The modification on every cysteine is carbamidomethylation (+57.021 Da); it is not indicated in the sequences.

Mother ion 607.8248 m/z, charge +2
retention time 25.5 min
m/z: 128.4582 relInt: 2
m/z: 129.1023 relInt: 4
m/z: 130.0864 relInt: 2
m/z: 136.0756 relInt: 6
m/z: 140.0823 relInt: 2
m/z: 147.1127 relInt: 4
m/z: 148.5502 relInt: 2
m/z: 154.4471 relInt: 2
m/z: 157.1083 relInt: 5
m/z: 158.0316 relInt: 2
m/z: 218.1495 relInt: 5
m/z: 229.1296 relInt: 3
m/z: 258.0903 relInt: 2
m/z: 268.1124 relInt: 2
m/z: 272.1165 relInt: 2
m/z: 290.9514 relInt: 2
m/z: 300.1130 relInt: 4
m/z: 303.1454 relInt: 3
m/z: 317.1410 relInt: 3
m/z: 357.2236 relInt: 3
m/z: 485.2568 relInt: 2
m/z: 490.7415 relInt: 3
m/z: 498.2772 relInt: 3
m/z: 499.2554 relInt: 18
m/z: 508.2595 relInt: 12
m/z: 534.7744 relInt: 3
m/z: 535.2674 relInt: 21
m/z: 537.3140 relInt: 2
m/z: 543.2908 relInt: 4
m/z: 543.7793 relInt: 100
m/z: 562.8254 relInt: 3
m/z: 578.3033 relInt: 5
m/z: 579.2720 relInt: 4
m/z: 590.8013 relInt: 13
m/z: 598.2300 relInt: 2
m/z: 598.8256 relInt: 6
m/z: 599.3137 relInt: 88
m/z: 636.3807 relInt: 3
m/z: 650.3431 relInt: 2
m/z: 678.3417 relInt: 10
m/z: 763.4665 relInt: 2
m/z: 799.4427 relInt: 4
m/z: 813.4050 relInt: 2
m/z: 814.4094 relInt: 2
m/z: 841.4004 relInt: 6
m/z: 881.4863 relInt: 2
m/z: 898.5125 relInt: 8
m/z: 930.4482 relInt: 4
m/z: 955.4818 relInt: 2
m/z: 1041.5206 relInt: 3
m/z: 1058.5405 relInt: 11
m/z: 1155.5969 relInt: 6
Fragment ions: 147.1127: y1 +K; 218.1495: y2 +A; 537.3140: y4 +YR; 636.3807: y5 +V; 799.4427: y6 +Y; 898.5125: y7 +V; 1058.5405: y8 +C; 317.1410: b2 +RC; 579.2720: b4 +VY; 678.3417: b5 +V; 841.4004: b6 +Y; 499.2554: b7++ +R; 534.7744: b8++ +A; 129.1023: y1-H2O; 130.0864: y1-NH3; 357.2236: y3-NH3; 881.4863: y7-NH3; 1041.5206: y8-NH3; 300.1130: b2-NH3; 490.7415: b7-NH3++; 650.3431: a5; 813.4050: a6; 598.8256: prec-H2O++; 599.3137: prec-NH3++; 136.0756: Y immonium; 814.4094: a6 iso1
Hits: {"RCVYVYRAK": "confident"}
Molecular formula: C54H87N17O13S
Backbone bonds with an ion: 8 of 8
Protein: Large ribosomal subunit protein eL33 (LOC113493012, A0A7E5VE68)
Residues: 92-100
Organism: Trichoplusia ni
Precursor neutral mass: 1213.635 Da
Order taken from the database: none

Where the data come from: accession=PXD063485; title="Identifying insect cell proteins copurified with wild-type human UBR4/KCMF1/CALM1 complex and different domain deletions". This sample is of Trichoplusia ni origin. Recorded for this sample: strain: High Five cells; material: purified recombinant human UBR4/KCMF1/CALM1 complex with copurified insect proteins; extract: HisTrap affinity and size-exclusion purification. The proteins had been digested by trypsin. Spectra were recorded on Orbitrap Exploris 480 using HCD fragmentation.